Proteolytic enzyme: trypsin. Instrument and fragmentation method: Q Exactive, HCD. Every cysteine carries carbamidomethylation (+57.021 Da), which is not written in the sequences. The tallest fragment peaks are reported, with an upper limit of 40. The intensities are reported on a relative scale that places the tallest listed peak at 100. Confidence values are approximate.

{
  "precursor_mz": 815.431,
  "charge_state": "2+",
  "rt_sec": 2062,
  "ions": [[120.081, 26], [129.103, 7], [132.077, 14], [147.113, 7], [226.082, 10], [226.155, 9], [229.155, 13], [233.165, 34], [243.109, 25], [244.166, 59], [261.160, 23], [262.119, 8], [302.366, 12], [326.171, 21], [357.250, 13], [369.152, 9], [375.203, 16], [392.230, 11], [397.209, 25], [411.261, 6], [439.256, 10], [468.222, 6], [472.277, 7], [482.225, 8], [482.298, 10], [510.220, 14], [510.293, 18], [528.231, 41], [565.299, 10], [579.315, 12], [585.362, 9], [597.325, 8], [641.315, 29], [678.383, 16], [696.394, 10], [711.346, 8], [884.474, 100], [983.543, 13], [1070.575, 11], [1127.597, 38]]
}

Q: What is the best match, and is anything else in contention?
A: LFNQGSVPSDLDIPK
Chance of being right: 99%

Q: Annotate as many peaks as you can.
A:
- imm. F, 120.081
- y1-H2O, 129.103
- y1, 147.113
- y2-H2O, 226.155
- a2, 233.165
- int NQ, 243.109
- y2, 244.166
- b2, 261.160
- int FN, 262.119
- int DIP, 326.171
- y3, 357.250
- b3, 375.203
- int LDIP, 439.256
- y4, 472.277
- int PSDLD, 528.231
- y5, 585.362
- int PSDLDI, 641.315
- y8, 884.474
- y9, 983.543
- y10, 1070.575
- y11, 1127.597

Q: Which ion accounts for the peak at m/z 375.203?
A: The annotation at m/z 375.203 is b3, which stands for the first 3 residues (LFN), charge 1+.

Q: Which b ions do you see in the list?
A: b2 and b3.